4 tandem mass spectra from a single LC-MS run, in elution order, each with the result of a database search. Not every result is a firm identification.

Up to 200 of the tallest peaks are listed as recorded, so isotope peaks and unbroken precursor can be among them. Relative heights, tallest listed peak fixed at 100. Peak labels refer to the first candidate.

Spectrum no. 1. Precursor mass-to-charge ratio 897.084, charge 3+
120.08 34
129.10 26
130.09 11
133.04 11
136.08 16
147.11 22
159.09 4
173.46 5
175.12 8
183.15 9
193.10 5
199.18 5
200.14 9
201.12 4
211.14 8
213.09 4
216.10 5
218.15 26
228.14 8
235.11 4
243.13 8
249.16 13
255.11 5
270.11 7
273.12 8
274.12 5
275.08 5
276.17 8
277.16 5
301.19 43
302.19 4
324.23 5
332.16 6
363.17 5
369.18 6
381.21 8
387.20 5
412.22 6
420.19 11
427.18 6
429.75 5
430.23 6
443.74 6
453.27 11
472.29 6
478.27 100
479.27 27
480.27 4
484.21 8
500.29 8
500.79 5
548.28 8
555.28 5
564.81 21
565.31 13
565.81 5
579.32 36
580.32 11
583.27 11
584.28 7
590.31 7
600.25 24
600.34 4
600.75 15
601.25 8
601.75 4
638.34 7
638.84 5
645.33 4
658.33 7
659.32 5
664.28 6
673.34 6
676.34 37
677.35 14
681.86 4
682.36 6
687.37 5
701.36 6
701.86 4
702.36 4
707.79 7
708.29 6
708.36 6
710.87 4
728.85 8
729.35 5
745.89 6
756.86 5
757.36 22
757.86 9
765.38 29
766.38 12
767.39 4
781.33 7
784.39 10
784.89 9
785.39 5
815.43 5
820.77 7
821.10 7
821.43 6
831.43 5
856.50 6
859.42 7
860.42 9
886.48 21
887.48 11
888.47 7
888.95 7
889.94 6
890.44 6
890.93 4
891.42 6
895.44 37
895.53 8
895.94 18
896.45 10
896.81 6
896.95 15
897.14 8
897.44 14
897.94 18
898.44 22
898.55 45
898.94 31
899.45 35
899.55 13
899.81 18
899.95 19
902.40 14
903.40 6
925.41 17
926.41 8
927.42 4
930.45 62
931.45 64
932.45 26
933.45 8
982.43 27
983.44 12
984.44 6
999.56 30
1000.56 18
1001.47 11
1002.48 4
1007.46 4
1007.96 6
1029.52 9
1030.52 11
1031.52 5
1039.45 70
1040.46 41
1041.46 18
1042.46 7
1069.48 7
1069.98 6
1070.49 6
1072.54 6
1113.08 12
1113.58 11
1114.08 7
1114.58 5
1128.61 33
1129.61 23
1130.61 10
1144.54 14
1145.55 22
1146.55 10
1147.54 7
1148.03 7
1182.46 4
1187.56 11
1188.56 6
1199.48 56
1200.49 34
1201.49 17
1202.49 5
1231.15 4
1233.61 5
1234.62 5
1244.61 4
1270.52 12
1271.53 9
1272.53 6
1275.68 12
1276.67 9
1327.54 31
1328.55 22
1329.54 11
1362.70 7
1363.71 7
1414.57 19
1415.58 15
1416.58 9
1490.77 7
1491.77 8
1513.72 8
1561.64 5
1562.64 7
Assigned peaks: {"120.08": "Imm-F", "129.10": "y1-H2O", "130.09": "y1-NH3", "133.04": "Imm-C(cam)", "136.08": "Imm-Y", "147.11": "y1", "183.15": "int PL-CO", "200.14": "y2-H2O", "201.12": "y2-NH3", "211.14": "int PL", "216.10": "int SQ", "218.15": "y2", "235.11": "int FS", "243.13": "int LE", "255.11": "b3-H2O", "273.12": "b3", "275.08": "int C[Carbamidomethyl]GG", "276.17": "int FK", "324.23": "int PLL", "332.16": "int PYA", "363.17": "int SQF", "381.21": "y3", "387.20": "b7 2+", "420.19": "b4", "443.74": "b8 2+", "453.27": "int PLLE", "478.27": "y4", "479.27": "y4 iso1", "480.27": "y4 iso2", "500.29": "b9 2+", "500.79": "b9 2+ iso1", "548.28": "b5", "564.81": "b10 2+", "565.31": "b10 2+ iso1", "565.81": "b10 2+ iso2", "579.32": "y5", "580.32": "y5 iso1", "600.25": "y11 2+", "600.34": "int PLLEF", "600.75": "y11 2+ iso1", "601.25": "y11 2+ iso2", "601.75": "y11 2+ iso3", "638.34": "b11 2+", "638.84": "b11 2+ iso1", "658.33": "b6-H2O", "664.28": "y13 2+", "676.34": "b6", "677.35": "b6 iso1", "681.86": "b12 2+", "682.36": "b12 2+ iso1", "687.37": "int PLLEFS", "701.36": "b13-H2O 2+", "701.86": "b13-H2O 2+ iso1", "702.36": "b13-H2O 2+ iso2", "707.79": "y14 2+", "708.29": "y14 2+ iso1", "708.36": "y6", "745.89": "b14 2+", "765.38": "y7", "766.38": "y7 iso1", "767.39": "y7 iso2", "781.33": "y15 2+", "886.48": "b8", "887.48": "b8 iso1", "925.41": "y8", "926.41": "y8 iso1", "927.42": "y8 iso2", "982.43": "y9", "983.44": "y9 iso1", "984.44": "y9 iso2", "999.56": "b9", "1000.56": "b9 iso1", "1007.46": "y19 2+", "1007.96": "y19 2+ iso1", "1039.45": "y10", "1040.46": "y10 iso1", "1041.46": "y10 iso2", "1042.46": "y10 iso3", "1128.61": "b10", "1129.61": "b10 iso1", "1130.61": "b10 iso2", "1182.46": "y11-NH3", "1199.48": "y11", "1200.49": "y11 iso1", "1201.49": "y11 iso2", "1202.49": "y11 iso3", "1270.52": "y12", "1271.53": "y12 iso1", "1272.53": "y12 iso2", "1275.68": "b11", "1276.67": "b11 iso1", "1327.54": "y13", "1328.55": "y13 iso1", "1329.54": "y13 iso2", "1362.70": "b12", "1363.71": "b12 iso1", "1414.57": "y14", "1415.58": "y14 iso1", "1416.58": "y14 iso2", "1490.77": "b14", "1491.77": "b14 iso1", "1561.64": "y15", "1562.64": "y15 iso1"}
Match: GSQFKQPLLEFSGAC[Carbamidomethyl]GGC[Carbamidomethyl]GETPYAK
Match confidence: 75%
Close rivals: anything else (25%)

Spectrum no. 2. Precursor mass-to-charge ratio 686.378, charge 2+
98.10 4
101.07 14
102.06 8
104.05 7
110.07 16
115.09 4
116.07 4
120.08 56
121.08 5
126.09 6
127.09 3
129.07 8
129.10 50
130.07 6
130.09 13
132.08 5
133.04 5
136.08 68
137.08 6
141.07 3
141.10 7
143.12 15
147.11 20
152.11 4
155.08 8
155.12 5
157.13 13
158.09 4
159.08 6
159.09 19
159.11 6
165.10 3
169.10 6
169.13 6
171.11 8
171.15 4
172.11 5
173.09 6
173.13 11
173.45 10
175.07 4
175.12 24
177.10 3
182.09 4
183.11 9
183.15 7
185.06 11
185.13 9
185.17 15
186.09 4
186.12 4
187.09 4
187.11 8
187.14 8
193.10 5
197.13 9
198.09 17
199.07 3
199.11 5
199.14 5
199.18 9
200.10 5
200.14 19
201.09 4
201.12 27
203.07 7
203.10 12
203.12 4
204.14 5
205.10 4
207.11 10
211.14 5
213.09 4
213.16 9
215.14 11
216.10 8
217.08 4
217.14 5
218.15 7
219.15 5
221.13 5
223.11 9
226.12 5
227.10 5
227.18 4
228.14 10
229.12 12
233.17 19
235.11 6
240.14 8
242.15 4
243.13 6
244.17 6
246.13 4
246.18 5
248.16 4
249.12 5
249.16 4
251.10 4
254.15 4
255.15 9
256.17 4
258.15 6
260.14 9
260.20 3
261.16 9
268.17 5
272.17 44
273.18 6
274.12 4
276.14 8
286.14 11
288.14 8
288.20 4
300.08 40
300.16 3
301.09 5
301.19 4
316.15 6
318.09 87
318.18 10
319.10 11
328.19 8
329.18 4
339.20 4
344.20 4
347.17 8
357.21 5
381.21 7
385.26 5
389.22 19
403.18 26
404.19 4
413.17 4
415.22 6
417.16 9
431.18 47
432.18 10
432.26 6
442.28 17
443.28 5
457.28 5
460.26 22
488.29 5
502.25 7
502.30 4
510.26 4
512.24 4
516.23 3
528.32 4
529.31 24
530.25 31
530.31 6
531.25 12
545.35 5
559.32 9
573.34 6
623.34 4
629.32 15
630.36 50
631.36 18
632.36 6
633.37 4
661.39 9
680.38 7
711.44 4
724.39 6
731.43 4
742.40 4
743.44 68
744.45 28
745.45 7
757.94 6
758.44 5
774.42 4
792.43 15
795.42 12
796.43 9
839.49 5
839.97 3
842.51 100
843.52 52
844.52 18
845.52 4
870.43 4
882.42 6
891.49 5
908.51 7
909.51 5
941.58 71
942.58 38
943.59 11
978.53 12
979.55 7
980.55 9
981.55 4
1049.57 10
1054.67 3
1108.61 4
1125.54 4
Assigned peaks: -
Match: none found

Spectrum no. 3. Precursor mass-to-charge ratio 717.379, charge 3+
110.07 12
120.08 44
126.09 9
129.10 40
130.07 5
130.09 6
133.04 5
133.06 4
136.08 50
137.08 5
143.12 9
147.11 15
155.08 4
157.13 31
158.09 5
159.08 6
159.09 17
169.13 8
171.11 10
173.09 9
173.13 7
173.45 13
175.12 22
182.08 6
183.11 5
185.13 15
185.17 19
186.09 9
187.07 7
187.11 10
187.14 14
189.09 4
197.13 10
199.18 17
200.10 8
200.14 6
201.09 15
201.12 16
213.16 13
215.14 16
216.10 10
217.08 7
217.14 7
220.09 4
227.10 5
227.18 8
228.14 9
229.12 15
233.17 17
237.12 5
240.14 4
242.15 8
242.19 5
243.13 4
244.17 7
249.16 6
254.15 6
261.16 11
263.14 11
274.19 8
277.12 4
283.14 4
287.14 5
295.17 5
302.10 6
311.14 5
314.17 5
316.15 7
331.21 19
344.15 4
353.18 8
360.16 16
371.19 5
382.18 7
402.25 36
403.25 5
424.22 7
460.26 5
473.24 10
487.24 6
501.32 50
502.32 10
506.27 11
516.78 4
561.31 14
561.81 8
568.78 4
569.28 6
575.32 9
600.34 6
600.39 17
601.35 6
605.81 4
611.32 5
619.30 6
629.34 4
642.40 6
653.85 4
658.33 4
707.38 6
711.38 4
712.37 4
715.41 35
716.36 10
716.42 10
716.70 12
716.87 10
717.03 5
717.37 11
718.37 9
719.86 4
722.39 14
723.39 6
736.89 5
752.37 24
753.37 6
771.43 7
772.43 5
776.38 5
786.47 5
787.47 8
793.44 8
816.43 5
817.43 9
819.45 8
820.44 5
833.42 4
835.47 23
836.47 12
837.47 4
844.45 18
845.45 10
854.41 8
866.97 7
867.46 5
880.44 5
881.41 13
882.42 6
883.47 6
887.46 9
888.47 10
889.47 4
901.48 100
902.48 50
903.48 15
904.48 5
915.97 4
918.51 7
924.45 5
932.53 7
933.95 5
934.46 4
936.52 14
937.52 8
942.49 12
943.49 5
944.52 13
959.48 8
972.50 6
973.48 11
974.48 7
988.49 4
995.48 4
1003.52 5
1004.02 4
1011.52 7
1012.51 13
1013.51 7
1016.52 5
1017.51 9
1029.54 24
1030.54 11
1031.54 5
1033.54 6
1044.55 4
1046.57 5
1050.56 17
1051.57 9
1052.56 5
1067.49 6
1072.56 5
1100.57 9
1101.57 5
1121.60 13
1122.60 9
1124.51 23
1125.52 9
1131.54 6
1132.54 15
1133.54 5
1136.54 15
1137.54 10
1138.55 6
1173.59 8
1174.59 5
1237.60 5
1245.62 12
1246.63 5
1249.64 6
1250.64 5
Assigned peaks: {"120.08": "Imm-F", "158.09": "y1-NH3", "175.12": "y1", "228.14": "int VAG", "242.19": "b2", "274.19": "y2", "302.10": "int GED", "314.17": "int DVV", "331.21": "y3", "344.15": "int EDV", "402.25": "y4", "403.25": "y4 iso1", "501.32": "y5", "502.32": "y5 iso1", "506.27": "y10-H2O 2+", "600.39": "y6", "715.41": "y7", "716.42": "y7 iso1", "817.43": "b7-H2O", "844.45": "y8", "845.45": "y8 iso1", "883.47": "y9-H2O", "901.48": "y9", "902.48": "y9 iso1", "903.48": "y9 iso2", "1011.52": "y10-H2O", "1012.51": "y10-NH3", "1013.51": "y10-NH3 iso1", "1029.54": "y10", "1030.54": "y10 iso1", "1031.54": "y10 iso2", "1100.57": "y11", "1101.57": "y11 iso1"}
Match: KLM[Oxidation]GEFLVNAQGEDVVAGVR picked at isotope +2
Match confidence: 99%
Close rivals: none
Modifications: oxidation on M3
Formula: C93H154N26O30S
Share of listed intensity explained: 29%
Residues the ladder does not order: K1-L2, M3-N9

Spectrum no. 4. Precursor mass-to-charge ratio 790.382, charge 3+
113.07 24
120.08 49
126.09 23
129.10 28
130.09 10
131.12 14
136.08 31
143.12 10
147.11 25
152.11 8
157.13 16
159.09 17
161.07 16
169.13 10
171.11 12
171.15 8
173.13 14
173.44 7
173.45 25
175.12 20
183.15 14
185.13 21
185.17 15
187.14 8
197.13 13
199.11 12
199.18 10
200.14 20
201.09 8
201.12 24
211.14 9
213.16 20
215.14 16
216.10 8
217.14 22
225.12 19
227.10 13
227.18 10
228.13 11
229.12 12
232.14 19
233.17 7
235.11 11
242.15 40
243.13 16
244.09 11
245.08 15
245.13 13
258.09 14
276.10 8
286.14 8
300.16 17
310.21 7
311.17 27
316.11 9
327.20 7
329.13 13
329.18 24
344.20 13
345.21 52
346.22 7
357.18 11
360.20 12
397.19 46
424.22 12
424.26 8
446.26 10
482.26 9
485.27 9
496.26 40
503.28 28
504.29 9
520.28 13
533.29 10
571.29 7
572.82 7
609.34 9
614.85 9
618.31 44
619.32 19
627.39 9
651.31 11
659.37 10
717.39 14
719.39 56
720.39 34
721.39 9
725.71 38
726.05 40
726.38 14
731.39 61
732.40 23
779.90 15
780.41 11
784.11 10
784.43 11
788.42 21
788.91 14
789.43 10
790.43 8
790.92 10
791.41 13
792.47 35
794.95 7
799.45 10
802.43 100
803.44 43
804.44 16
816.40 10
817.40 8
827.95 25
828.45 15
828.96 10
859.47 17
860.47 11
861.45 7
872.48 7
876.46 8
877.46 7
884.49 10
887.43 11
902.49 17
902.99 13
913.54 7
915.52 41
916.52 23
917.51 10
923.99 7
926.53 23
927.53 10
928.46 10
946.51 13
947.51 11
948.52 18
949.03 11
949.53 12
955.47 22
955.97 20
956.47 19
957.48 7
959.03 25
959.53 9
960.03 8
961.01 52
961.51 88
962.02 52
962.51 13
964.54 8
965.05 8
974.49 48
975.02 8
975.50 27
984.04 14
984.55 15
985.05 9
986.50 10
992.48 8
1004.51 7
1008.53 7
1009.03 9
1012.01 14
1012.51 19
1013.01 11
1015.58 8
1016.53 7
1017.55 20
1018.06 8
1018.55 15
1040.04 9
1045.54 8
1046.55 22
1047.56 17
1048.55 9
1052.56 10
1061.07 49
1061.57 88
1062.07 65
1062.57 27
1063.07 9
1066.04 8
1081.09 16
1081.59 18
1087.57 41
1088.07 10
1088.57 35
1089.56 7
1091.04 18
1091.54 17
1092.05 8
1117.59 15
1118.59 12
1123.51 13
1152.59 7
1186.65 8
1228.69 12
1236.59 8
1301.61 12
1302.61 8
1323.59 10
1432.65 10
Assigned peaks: {"129.10": "y1-H2O", "130.09": "y1-NH3", "147.11": "y1", "161.07": "a2", "258.09": "b3-H2O", "276.10": "b3", "286.14": "int LDG", "300.16": "int ALD", "327.20": "y3-H2O", "329.13": "b4-H2O", "345.21": "y3", "346.22": "y3 iso1", "357.18": "int LDQ", "446.26": "y4", "485.27": "y5-H2O", "503.28": "y5", "504.29": "y5 iso1", "618.31": "y6", "619.32": "y6 iso1", "731.39": "y7", "732.40": "y7 iso1", "784.43": "y8-H2O", "802.43": "y8", "803.44": "y8 iso1", "804.44": "y8 iso2", "816.40": "b8", "817.40": "b8 iso1", "887.43": "b9", "915.52": "y9", "916.52": "y9 iso1", "955.47": "y18 2+", "955.97": "y18 2+ iso1", "956.47": "y18 2+ iso2", "986.50": "b10", "1012.01": "y19 2+", "1012.51": "y19 2+ iso1", "1013.01": "y19 2+ iso2", "1046.55": "y10", "1047.56": "y10 iso1", "1048.55": "y10 iso2", "1091.04": "y21 2+", "1091.54": "y21 2+ iso1", "1092.05": "y21 2+ iso2", "1117.59": "y11", "1118.59": "y11 iso1", "1123.51": "b11", "1323.59": "b13"}
Match: GMSALDQIAVDEAMIALDGTPTK and a sodium ion in place of a proton (+21.982 Da), position not fixed by the fragments
Match confidence: 90%
Close rivals: none

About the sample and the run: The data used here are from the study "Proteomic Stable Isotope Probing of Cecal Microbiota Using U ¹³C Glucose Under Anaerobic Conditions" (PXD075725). Sample details: organism: mouse cecal microbiota; treatment: 100% U-13C glucose labelling; medium: deoxygenated M9 medium with 0.3 g/L sodium thioglycolate; setting: anaerobic incubation. The proteins had been digested by trypsin. Spectra from Orbitrap Fusion Lumos, fragmentation method HCD.